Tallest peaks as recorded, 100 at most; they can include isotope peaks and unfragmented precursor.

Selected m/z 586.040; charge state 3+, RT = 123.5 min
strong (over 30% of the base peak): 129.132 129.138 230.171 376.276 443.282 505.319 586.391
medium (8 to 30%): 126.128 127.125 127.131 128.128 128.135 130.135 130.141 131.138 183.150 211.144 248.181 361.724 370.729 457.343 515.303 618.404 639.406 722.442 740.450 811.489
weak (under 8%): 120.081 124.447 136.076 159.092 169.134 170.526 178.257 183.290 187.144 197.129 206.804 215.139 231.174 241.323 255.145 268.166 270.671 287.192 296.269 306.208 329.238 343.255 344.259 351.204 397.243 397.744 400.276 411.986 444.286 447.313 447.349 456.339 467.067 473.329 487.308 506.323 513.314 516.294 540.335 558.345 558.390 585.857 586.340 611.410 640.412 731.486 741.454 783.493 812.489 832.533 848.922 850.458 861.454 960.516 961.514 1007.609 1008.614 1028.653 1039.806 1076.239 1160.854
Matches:
1. (+229.16)-VNPVTALTLLEK(+229.16) (prob. 0.99)
Modifications: a TMT 6/10/11-plex tag on the N-terminus and a TMT 6/10/11-plex tag on K12 | Molecular formula: C75[13C]8H144N16[15N]2O22 | Calculated mass: 1755.0912 Da | Bond coverage: 11 of 11 | Taxon: Mus musculus | Order not fixed by the main ion series: none
Fragment ions: y1 +K(+229.16) = 376.28 | y2 +E = 505.32 | y3 +L = 618.40 | y4 +L = 731.49 | y5 +T = 832.53 | b1 +(+229.16)-V = 329.24 | b2 +N = 443.28 | b3 +P = 540.34 | b4 +V = 639.41 | b5 +T = 740.45 | b6 +A = 811.49 | y2-18 = 487.31 | b5-18 = 722.44 | b8-18 = 1007.61 | a4 = 611.41 | a6 = 783.49 | internal-PV-28 = 169.13 | internal-LT-28 = 187.14 | internal-PV = 197.13 | internal-LT = 215.14 | whole tag = 230.17 | reporter = 126.13 | reporter = 127.13 | reporter = 127.13 | reporter = 128.13 | reporter = 128.14 | reporter = 129.13 | reporter = 129.14 | reporter = 130.14 | reporter = 130.14 | reporter = 131.14 | whole tag 13C = 231.17 | b2 13C = 444.29 | y2 13C = 506.32 | b4 13C = 640.41 | b5 13C = 741.45 | b6 13C = 812.49 | b8-18 13C = 1008.61

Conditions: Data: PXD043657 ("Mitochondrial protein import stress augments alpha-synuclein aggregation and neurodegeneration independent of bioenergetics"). Sampled organism(s): Mus musculus. Experimental condition: material: spinal cord, Triton X-100 insoluble fraction; extract: 0.5% Triton X-100 insoluble fraction. Digestion of the proteins employed trypsin. Instrument: Orbitrap Fusion Lumos.